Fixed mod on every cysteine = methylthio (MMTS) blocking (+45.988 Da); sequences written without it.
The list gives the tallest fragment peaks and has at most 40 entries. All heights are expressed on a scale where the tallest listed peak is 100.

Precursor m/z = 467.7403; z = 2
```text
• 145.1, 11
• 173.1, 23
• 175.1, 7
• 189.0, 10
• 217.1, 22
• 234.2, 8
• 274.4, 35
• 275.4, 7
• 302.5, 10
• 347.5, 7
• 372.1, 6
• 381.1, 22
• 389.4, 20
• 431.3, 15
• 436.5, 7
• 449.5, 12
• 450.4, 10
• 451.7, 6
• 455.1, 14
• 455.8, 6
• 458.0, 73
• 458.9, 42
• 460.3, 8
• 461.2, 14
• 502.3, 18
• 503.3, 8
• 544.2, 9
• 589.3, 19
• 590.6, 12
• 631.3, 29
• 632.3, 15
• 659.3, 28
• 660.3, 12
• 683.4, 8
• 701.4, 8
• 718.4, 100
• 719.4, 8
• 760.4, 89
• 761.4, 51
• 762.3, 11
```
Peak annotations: 234.2 -> y2 | 460.3 -> y4 | 589.3 -> y5 | 718.4 -> y6 | 217.1 -> b2 | 701.4 -> b6 | 683.4 -> b6-H2O | 189.0 -> a2 | 719.4 -> y6 13C
Top hit: SEEEILSK [0.99]
Modifications: none
Chemical formula: C39H67N9O17
Monoisotopic mass: 933.4655 Da
Share of listed intensity explained: 23%
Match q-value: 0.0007
Taxon: Bemisia tabaci
Observed mass: 933.466 Da

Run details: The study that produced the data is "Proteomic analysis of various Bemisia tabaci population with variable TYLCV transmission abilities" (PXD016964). The sample originates from Bemisia tabaci. Sample conditions: material: whole adult insects; medium: cotton seedlings. Proteins were subjected to digestion with trypsin. The mass spectrometer was LTQ Orbitrap Velos. Fragment masses are of low resolution, good to about 0.5 m/z.